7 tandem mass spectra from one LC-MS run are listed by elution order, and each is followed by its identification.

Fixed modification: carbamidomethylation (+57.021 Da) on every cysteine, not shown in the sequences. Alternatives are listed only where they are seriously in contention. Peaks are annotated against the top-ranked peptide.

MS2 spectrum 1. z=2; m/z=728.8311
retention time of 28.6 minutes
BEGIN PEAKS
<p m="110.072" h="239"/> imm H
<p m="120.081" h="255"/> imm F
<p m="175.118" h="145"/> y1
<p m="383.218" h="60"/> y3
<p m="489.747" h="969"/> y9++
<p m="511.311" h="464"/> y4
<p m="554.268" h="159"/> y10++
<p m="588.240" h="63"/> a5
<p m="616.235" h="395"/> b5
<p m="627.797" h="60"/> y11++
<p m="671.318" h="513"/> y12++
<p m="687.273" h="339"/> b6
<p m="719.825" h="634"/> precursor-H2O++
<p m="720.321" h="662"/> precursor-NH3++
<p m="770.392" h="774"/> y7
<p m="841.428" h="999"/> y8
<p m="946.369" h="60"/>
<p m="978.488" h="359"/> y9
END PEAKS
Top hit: DSFEHAGSDKHAR
Confidence in the match: 0.99
Modified residues: none
Theoretical neutral mass: 1455.6491 Da
Matched intensity: 99%
Residues the ladder does not order: G7-D9, H11-A12

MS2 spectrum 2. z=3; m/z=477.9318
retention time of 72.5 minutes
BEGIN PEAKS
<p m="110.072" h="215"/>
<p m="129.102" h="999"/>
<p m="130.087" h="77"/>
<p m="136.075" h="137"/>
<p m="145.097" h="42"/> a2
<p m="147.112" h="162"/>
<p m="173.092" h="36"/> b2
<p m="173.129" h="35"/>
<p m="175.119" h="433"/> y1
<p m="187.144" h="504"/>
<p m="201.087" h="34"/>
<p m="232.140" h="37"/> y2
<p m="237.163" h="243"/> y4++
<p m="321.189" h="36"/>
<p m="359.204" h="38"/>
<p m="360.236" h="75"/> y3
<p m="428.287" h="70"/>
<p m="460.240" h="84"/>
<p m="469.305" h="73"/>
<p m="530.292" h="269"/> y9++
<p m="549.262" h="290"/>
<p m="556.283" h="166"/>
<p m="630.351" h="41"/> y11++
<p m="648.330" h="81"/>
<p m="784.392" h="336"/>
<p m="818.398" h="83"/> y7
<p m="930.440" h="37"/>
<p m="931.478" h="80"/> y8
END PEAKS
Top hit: ATSIKIDDDLKGR
Confidence in the match: 0.99
Modified residues: none
Theoretical neutral mass: 1430.7729 Da
Matched intensity: 28%
Residues the ladder does not order: A1-T2, S3-I4

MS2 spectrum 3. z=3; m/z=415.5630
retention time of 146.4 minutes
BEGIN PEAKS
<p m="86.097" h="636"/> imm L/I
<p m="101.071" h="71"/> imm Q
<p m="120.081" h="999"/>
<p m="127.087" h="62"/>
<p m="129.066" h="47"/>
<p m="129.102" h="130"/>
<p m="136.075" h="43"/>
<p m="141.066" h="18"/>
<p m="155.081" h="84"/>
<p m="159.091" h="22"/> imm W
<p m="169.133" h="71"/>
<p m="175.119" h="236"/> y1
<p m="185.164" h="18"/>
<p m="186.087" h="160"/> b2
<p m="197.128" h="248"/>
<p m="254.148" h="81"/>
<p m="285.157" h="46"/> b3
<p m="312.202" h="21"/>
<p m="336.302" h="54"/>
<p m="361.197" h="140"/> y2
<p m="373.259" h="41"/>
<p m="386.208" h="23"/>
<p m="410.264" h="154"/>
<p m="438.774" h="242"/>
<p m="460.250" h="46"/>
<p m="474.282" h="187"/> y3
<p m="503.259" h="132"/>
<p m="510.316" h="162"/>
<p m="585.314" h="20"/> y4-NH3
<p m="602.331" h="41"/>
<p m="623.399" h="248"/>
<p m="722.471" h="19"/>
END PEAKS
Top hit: ANVLASSQLWR
Confidence in the match: 0.99
Modified residues: none
Theoretical neutral mass: 1243.6673 Da
Matched intensity: 34%
Residues the ladder does not order: A1-N2, L4-Q8

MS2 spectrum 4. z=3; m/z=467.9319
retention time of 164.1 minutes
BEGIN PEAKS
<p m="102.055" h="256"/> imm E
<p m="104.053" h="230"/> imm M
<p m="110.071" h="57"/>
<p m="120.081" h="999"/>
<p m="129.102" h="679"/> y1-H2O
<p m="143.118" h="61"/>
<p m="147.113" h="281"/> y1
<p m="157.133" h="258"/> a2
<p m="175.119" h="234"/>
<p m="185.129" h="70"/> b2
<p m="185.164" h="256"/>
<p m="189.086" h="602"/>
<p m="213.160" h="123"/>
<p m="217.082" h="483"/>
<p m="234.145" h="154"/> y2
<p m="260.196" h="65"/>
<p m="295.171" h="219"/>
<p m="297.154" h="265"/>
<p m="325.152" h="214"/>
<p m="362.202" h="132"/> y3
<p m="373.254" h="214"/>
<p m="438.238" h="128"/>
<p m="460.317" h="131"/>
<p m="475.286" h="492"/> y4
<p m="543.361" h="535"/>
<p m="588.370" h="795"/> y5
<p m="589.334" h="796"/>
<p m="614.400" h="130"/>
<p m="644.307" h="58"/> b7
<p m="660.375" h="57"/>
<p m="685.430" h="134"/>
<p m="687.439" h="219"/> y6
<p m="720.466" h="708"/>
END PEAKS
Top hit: LAAAGMEAVLLQSK
Confidence in the match: 0.99
Modified residues: none
Theoretical neutral mass: 1400.7697 Da
Matched intensity: 36%
Residues the ladder does not order: L1-A2, A3-E7
Apparently also in the isolation window: VLTQFEAAGLVVR, 3+, precursor 468.27. Ions: 175.119 [y1] | 213.160 [b2] | 373.254 [y3] | 543.361 [y5] | 589.334 [b5] | 614.400 [y6] | 685.430 [y7]

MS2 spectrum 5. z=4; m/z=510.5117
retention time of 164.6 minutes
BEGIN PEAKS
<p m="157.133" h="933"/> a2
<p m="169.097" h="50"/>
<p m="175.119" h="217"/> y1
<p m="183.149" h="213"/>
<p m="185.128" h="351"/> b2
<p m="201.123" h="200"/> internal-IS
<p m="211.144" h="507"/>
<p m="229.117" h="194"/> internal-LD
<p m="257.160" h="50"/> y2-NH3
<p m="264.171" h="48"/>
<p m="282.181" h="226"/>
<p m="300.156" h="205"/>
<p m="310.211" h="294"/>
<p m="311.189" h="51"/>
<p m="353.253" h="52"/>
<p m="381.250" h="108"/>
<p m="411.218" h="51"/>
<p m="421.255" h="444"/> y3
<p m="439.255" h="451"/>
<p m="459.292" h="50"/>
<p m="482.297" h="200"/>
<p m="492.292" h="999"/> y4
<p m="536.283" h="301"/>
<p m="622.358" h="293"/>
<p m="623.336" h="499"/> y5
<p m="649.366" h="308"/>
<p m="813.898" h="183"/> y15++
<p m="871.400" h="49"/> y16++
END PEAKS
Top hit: AILDGSGDREISTTMAFVR
Confidence in the match: 0.90
Modified residues: none
Theoretical neutral mass: 2038.0153 Da
Matched intensity: 55%
Residues the ladder does not order: A1-I2, G5-T14, F17-V18

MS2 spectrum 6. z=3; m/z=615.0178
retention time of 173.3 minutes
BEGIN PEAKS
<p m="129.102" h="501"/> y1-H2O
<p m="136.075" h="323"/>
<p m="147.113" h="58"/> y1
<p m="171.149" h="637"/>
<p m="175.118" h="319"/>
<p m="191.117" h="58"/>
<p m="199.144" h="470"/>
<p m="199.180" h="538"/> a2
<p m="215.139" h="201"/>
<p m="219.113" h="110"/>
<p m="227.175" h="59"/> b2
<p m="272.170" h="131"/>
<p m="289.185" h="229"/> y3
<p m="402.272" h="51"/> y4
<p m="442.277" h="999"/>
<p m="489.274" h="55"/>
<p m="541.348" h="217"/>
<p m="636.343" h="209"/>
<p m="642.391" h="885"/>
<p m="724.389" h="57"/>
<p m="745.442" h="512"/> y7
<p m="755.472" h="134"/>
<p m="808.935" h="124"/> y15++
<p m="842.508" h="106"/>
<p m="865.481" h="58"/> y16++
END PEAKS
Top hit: ILEKLGEESVETIIAAK
Confidence in the match: 0.90
Modified residues: none
Theoretical neutral mass: 1842.0350 Da
Matched intensity: 30%
Residues the ladder does not order: E3-V10, E11-I13
Apparently also in the isolation window: VVLATNVAETSLTVPGIR, 3+, precursor 614.02. Ions: 175.118 [y1] | 199.144 [b2] | 442.277 [y4] | 541.348 [y5] | 642.391 [y6] | 755.472 [y7] | 842.508 [y8]

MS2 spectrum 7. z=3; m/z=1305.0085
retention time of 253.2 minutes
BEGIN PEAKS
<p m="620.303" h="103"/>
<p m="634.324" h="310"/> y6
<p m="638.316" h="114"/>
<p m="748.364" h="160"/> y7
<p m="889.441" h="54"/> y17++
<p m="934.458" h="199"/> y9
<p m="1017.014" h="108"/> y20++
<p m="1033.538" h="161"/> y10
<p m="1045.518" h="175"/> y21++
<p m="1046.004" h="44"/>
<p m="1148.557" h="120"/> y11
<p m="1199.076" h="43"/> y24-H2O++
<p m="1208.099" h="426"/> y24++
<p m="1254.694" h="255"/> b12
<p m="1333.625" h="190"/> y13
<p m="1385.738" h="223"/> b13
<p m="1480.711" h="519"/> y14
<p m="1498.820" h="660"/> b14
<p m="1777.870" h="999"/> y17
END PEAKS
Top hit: ANKLQDTALSLVMLPLDGPGTPTVFNADVSVNPASTMK
Confidence in the match: 0.90
Modified residues: none
Theoretical neutral mass: 3912.0013 Da
Matched intensity: 95%
Residues the ladder does not order: A1-V12, P15-D17, P19-T21, P22-V24, N26-A27, S30-V31, P33-K38

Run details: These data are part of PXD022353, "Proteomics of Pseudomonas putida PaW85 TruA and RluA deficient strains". Sample species: Pseudomonas putida KT2440. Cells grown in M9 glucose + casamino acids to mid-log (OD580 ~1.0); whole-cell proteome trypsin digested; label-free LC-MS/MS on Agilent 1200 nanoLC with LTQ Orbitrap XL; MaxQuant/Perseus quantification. The digestion used trypsin. Run on LTQ Orbitrap XL.